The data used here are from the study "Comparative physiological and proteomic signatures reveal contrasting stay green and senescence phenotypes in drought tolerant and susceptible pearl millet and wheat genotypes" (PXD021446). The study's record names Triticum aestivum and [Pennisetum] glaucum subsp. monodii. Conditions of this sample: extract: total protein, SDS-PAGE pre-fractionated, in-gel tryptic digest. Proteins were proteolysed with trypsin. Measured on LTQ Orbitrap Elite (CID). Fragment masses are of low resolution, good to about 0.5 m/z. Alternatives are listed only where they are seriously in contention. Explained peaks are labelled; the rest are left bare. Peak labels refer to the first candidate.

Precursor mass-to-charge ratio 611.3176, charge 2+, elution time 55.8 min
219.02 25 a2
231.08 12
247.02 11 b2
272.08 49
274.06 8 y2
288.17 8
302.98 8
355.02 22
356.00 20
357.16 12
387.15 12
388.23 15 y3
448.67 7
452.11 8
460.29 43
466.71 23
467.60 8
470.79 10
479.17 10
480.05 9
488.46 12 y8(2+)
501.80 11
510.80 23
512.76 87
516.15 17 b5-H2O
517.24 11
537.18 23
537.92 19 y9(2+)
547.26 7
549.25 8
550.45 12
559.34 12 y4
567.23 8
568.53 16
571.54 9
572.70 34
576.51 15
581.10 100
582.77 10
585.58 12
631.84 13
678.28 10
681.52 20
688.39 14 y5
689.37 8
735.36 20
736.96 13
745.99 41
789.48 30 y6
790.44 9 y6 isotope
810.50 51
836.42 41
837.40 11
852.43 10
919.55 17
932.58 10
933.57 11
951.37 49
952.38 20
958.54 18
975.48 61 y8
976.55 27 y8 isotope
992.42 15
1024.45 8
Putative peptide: FVGETEK(carb)NVR
ID confidence: 85%
Modifications: carbamylation on K7
Formula: C52H84N16O18
Precursor error: +4.7 ppm
Cleavages seen: 7 of 9
Order taken from the database: G3-E4, V9-R10